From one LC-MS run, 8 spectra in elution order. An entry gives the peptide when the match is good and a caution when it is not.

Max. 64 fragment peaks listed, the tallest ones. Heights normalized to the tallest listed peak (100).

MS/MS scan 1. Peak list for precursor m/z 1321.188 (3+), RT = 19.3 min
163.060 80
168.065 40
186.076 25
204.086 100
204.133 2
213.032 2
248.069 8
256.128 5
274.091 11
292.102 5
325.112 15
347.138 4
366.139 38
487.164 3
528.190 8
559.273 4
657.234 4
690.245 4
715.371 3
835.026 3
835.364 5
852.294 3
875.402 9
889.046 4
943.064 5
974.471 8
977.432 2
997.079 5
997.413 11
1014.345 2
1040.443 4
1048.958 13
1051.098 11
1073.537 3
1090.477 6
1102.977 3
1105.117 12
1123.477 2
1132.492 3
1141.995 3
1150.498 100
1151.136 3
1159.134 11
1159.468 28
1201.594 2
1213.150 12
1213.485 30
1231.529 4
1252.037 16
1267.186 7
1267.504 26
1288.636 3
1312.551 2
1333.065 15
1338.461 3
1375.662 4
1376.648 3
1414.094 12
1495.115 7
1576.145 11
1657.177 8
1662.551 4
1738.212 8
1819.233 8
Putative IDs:
1. SC[Carbamidomethyl]VC[Carbamidomethyl]TNSSQVVC[Carbamidomethyl]RPEEGK, glycosylated (about 1865 Da of glycan, composition uncertain) (probable)
Annotated peaks:
168.065  oxonium HexNAc-2H2O
186.076  oxonium HexNAc-H2O
204.086  oxonium HexNAc
204.133  y(2)
248.069  b(2)
347.138  b(3)
366.139  oxonium HexHexNAc
528.190  oxonium Hex2HexNAc
559.273  y(5)
715.371  y(6)
835.026  Y2^3
835.364  Y2^3 isotope
875.402  y(7)
889.046  Y3^3
943.064  Y4^3
974.471  y(8)
997.079  Y5^3
997.413  Y5^3 isotope
1048.958  Y0^2
1073.537  y(9)
1150.498  Y1^2
1201.594  y(10)
1252.037  Y2^2
1288.636  y(11)
1333.065  Y3^2
1375.662  y(12)
1414.094  Y4^2
1495.115  Y5^2

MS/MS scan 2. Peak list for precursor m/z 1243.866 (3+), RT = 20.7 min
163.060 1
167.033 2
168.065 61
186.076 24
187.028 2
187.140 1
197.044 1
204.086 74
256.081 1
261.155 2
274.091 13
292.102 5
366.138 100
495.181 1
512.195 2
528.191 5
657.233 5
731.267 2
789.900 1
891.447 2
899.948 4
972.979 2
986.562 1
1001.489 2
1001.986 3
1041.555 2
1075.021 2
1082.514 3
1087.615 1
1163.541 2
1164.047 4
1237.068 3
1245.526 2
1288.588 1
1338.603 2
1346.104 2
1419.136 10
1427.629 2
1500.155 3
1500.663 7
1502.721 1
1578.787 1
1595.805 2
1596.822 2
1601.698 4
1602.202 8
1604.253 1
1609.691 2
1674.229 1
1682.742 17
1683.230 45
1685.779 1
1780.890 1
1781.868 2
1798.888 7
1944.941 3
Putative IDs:
1. EAGNHTSGAGLVQINK carrying about 2134 Da of N-glycan of unsettled composition (probable)
Annotated peaks:
168.065  oxonium HexNAc-2H2O
186.076  oxonium HexNAc-H2O
204.086  oxonium HexNAc
261.155  y(2)
366.138  oxonium HexHexNAc
512.195  oxonium HexHexNAcFuc
528.191  oxonium Hex2HexNAc
899.948  Y1^2
972.979  Y1+Fuc^2
986.562  y(10)
1001.489  Y2^2
1001.986  Y2^2 isotope
1082.514  Y3^2
1087.615  y(11)
1163.541  Y4^2
1164.047  Y4^2 isotope
1595.805  Y0
1798.888  Y1
1944.941  Y1+Fuc

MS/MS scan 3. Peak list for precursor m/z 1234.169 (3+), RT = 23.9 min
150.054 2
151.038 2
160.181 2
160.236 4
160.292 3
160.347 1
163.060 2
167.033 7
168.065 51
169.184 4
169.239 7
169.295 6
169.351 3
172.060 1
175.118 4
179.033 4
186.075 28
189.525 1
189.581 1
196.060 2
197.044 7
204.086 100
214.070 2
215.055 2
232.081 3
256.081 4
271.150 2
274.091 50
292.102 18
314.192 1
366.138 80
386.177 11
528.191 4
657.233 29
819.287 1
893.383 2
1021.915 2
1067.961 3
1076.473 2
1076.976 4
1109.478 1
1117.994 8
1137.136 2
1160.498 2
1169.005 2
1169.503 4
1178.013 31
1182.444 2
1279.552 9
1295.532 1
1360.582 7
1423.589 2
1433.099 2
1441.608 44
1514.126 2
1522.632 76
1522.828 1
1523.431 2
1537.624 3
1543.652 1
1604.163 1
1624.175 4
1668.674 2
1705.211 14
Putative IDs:
1. RNDAGSYEC[Carbamidomethyl]EIQNPASAN[Glycan:HexNAc3Hex4NeuAc1]R (probable)
Formula: C144H230N34O77S; Explained intensity: 81%; Order not shown by the fragments: R1-N2, A4-E10, P14-N18
Annotated peaks:
168.065  oxonium HexNAc-2H2O
175.118  y(1)
186.075  oxonium HexNAc-H2O
204.086  oxonium HexNAc
271.150  b(2)
274.091  oxonium NeuAc-H2O
292.102  oxonium NeuAc
366.138  oxonium HexHexNAc
386.177  b(3)
528.191  oxonium Hex2HexNAc
657.233  oxonium HexHexNAcNeuAc
1076.473  Y0^2
1076.976  Y0^2 isotope
1178.013  Y1^2
1182.444  b(10)
1279.552  Y2^2
1295.532  b(11)
1360.582  Y3^2
1423.589  b(12)
1441.608  Y4^2
1522.632  Y5^2
1537.624  b(13)

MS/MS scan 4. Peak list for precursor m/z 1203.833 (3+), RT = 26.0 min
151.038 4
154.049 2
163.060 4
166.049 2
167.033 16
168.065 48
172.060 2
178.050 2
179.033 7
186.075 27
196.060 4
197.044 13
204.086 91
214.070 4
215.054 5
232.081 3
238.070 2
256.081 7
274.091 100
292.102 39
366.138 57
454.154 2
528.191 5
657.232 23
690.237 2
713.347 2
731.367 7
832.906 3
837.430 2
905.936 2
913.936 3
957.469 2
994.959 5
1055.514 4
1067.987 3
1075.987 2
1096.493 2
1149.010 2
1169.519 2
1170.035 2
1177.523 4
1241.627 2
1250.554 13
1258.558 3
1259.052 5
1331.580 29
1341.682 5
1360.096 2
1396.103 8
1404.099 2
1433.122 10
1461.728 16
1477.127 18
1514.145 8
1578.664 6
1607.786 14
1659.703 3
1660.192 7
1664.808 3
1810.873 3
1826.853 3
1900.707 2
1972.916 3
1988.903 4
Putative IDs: no reliable match

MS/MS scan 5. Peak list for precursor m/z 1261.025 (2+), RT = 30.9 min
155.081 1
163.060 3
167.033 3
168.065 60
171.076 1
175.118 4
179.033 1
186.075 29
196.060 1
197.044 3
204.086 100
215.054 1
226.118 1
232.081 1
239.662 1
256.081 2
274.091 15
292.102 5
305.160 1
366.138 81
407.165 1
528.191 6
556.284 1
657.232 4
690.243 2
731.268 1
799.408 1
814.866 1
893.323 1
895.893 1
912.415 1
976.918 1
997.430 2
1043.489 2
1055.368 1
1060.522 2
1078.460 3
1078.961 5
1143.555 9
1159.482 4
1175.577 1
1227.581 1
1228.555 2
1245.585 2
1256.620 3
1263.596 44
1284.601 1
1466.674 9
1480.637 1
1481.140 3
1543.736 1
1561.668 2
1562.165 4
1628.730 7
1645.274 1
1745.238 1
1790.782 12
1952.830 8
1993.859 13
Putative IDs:
1. FNGSVSFFR with an N-glycan of about 1461 Da, composition not settled (probable)
Annotated peaks:
168.065  oxonium HexNAc-2H2O
175.118  y(1)
186.075  oxonium HexNAc-H2O
204.086  oxonium HexNAc
305.160  y(2)-NH3
366.138  oxonium HexHexNAc
528.191  oxonium Hex2HexNAc
556.284  y(4)
799.408  y(7)
814.866  Y3^2
895.893  Y4^2
976.918  Y5^2
1060.522  Y0
1263.596  Y1
1466.674  Y2
1628.730  Y3
1790.782  Y4
1952.830  Y5

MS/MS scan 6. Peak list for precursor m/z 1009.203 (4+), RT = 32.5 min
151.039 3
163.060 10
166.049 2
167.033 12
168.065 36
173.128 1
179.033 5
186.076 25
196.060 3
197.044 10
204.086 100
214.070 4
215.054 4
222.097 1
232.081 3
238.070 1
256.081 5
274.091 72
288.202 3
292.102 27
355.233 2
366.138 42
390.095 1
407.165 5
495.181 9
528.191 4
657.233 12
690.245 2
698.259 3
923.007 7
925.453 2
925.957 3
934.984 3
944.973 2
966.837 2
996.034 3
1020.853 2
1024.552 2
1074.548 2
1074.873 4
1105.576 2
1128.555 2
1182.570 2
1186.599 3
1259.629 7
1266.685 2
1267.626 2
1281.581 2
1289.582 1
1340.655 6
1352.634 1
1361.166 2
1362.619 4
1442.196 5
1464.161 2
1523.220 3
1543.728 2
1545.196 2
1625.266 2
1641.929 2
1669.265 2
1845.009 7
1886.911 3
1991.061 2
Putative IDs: none found

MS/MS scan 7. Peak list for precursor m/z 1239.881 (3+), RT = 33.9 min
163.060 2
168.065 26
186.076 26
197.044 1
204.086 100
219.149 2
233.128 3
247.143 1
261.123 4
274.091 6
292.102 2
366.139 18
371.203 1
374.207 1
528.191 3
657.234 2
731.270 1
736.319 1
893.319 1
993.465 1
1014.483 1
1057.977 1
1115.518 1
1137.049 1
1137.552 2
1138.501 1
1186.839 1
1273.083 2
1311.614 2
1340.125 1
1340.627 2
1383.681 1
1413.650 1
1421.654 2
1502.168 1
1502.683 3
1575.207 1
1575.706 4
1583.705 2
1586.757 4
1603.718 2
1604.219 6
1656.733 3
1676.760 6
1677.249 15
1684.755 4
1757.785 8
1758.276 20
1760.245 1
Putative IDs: no peptide assigned

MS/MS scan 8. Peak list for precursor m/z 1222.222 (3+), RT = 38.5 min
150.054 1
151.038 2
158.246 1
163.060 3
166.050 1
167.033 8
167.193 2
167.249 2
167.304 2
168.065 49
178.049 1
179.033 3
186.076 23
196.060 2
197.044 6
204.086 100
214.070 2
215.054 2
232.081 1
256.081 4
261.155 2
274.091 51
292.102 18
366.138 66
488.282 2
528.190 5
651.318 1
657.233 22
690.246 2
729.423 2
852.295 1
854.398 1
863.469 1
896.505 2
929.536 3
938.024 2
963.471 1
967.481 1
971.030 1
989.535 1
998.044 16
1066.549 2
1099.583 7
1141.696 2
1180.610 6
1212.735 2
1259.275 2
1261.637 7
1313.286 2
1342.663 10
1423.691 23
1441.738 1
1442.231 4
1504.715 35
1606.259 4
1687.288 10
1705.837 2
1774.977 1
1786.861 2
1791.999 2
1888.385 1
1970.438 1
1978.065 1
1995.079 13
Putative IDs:
1. IN[Glycan:HexNAc3Hex6NeuAc1]NTHALVSLLQNLNK (probable)
Formula: C149H250N28O77; Explained intensity: 73%; Order not shown by the fragments: I1-H5, L7-V8, S9-L10, L11-Q12, N13-L14, N15-K16
Annotated peaks:
168.065  oxonium HexNAc-2H2O
186.076  oxonium HexNAc-H2O
204.086  oxonium HexNAc
261.155  y(2)
274.091  oxonium NeuAc-H2O
292.102  oxonium NeuAc
366.138  oxonium HexHexNAc
488.282  y(4)
528.190  oxonium Hex2HexNAc
651.318  b(6)
657.233  oxonium HexHexNAcNeuAc
729.423  y(6)
863.469  b(8)
896.505  Y0^2
929.536  y(8)
998.044  Y1^2
1099.583  Y2^2
1141.696  y(10)
1180.610  Y3^2
1212.735  y(11)
1261.637  Y4^2
1342.663  Y5^2
1791.999  Y0
1995.079  Y1

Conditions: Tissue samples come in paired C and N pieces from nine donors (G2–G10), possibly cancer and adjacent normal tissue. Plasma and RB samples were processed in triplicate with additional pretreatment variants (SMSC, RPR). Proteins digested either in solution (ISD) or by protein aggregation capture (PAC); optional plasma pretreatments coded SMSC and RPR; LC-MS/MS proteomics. The peptides come from proteins digested with trypsin. Fragmentation used: HCD.